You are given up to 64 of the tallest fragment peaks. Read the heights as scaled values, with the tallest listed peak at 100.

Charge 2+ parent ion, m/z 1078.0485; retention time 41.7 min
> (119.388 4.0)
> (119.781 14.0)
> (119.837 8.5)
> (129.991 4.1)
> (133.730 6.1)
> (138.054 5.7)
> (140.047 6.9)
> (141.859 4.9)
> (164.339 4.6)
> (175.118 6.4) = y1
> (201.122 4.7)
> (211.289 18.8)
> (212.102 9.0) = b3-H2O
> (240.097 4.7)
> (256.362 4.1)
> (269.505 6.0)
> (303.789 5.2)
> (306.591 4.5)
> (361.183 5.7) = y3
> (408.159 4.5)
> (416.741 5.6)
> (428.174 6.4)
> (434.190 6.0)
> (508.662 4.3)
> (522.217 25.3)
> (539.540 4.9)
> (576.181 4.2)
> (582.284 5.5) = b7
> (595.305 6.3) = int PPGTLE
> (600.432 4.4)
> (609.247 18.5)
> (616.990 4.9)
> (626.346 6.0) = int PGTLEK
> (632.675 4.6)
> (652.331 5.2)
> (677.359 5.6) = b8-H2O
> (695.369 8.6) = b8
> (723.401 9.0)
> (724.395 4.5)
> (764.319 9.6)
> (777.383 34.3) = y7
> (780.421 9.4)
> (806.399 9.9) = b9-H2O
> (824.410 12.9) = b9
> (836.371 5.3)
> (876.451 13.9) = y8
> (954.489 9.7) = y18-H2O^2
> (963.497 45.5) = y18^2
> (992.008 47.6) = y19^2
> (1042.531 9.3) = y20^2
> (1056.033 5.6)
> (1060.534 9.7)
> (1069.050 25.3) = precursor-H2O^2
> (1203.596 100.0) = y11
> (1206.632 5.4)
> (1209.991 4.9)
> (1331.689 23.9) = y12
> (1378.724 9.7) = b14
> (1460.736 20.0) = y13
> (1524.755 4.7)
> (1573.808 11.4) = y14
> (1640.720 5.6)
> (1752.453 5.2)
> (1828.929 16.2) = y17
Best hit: ATGPPGTLEKPTEVPTAFGER, very strong
Formula: C95H151N25O32
Theoretical neutral mass: 2154.0957 Da
Error: -6.1 ppm
Backbone bonds with an ion: 12 of 20
Neutral mass: 2154.082 Da
Specificity: one end was not made by the enzyme
Order not fixed by the main ion series: P5-T7, P11-E13, P15-F18, G19-E20

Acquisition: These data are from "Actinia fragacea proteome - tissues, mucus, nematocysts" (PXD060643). Species: Actinia fragacea. Conditions of this sample: extract: SDT buffer protein extract, trypsin digest. Protein cleavage by trypsin. Note that the data were acquired on Q Exactive HF with HCD fragmentation.